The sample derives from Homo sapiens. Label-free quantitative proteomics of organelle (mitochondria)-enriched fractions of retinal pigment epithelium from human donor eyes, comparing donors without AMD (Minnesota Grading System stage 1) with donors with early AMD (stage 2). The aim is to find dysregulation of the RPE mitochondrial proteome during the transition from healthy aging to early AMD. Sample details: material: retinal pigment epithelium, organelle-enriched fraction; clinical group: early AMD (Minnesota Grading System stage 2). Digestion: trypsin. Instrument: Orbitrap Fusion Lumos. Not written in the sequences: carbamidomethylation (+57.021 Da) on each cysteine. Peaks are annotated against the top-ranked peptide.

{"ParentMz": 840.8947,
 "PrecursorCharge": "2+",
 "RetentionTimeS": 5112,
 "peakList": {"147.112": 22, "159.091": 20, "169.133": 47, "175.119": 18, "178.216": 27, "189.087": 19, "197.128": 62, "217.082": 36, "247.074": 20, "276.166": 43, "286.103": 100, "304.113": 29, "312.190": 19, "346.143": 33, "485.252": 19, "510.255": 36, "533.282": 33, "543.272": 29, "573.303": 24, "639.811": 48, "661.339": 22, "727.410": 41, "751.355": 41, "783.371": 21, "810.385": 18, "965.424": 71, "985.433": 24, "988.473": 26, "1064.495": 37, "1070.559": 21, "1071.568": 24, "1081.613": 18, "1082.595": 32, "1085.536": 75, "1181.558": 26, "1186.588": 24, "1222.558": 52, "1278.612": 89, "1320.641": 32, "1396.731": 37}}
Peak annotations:
175.12  y1
533.28  y4
661.34  y6
965.42  y9
1064.50  y10
1222.56  y12
247.07  b2
346.14  b3
First choice: MDVLGTVGSCGAPNFR
P(correct): 0.99
Other possibilities: nothing close
Chemical formula: C70H113N21O23S2
Share of listed intensity explained: 20%
Protein match: Paladin (PALD1, Q9ULE6)
Location: 109-124
Measured neutral mass: 1679.775 Da
Residues whose order the peaks leave open: M1-D2, G5-T6, G8-C10, G11-A12, P13-F15